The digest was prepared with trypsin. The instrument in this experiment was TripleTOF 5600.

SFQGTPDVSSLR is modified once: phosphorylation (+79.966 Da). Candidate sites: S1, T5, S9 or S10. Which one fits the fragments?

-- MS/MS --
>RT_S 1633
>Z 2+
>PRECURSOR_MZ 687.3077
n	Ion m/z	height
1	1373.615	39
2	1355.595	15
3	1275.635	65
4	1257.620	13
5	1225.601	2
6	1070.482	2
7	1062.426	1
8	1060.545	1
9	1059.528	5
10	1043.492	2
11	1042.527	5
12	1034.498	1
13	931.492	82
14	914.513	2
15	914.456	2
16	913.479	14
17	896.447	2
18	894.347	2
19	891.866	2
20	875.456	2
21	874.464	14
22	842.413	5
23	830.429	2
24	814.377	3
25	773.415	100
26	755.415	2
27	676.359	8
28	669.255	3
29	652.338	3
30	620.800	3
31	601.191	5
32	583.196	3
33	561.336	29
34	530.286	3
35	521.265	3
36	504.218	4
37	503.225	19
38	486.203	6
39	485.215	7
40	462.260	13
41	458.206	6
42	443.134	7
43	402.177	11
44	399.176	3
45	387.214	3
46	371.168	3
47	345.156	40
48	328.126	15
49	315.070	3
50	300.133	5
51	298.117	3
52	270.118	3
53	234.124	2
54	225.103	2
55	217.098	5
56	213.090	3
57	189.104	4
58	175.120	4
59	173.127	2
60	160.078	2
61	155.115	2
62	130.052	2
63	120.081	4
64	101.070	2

Checked against b3 at 443.134, y8 at 874.464 and y9 at 931.492: S1 fits, no fit for T5. When tested against y5 at 561.336, y7 at 773.415 and y9 at 931.492, the placement at S1 holds and the placement at S9 does not. Judged by y5 at 561.336, y7 at 773.415 and y9 at 931.492, the fit is to S1 and not to S10. The position is S1, as in S[Phospho]FQGTPDVSSLR.

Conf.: 99%
Fragment annotation:
Q immonium	101.07
F immonium	120.08
y1	175.12
b2-H3PO4	217.10
b2	315.07
b3-H3PO4	345.16
y7^2+	387.21
b4-H3PO4	402.18
b3	443.13
y4	462.26
b5-H3PO4	503.23
y10-H2O^2+	521.27
y5	561.34
b5-H2O	583.20
b5	601.19
y6	676.36
y7-H2O	755.42
y7	773.42
b8-H3PO4	814.38
y8	874.46
b8-H2O	894.35
y9-H2O	913.48
y9-NH3	914.46
y9	931.49
y10-NH3	1042.53
y10	1059.53
precursor	1373.62